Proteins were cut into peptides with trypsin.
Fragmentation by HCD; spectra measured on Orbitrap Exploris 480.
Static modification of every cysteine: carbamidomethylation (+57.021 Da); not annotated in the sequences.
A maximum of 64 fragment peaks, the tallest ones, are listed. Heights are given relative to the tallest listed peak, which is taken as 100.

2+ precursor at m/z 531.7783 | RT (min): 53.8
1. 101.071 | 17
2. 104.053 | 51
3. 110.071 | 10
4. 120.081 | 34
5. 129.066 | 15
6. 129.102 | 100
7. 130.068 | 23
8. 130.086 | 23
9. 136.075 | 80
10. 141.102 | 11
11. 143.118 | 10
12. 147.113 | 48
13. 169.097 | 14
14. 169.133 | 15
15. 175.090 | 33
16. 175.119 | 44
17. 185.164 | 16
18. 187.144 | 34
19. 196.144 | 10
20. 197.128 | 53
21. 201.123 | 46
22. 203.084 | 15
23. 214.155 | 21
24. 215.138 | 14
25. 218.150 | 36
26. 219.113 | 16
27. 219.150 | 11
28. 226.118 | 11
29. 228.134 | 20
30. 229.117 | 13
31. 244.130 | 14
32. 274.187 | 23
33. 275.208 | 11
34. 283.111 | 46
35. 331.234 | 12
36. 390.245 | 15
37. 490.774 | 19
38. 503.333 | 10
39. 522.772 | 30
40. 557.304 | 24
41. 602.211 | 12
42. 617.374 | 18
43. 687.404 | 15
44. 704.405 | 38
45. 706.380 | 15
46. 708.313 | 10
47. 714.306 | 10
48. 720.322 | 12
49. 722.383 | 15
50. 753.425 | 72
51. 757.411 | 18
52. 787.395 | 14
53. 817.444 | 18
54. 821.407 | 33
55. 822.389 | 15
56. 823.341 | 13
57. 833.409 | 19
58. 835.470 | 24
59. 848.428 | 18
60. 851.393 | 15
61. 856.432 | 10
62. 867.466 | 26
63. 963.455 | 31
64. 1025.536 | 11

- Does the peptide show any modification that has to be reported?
  The answer is yes: oxidation on M5.

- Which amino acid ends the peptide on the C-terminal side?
  It is lysine (K).

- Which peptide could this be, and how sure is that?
  QIDDM[+15.9949]LIAK (0.99)

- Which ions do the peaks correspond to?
    101.071 a_1
  104.053 immonium M
  129.102 y_1-H2O
  130.086 y_1-NH3
  147.113 y_1
  201.123 y_2-NH3
  214.155 a_2
  218.150 y_2
  331.234 y_3
  522.772 precursor-H2O^2
  602.211 b_5-NH3
  706.380 y_6
  714.306 b_6-H2O
  757.411 y_7-CH4SO
  821.407 y_7
Probable second peptide in the scan: MATIDKLTNDGTYSNLSKR, charge 4, m/z 532.77; its peaks: y_1 175.119, b_2 203.084, y_3 390.245, y_4 503.333, y_5 617.374, y_6 704.405, y_7 867.466, y_9 1025.536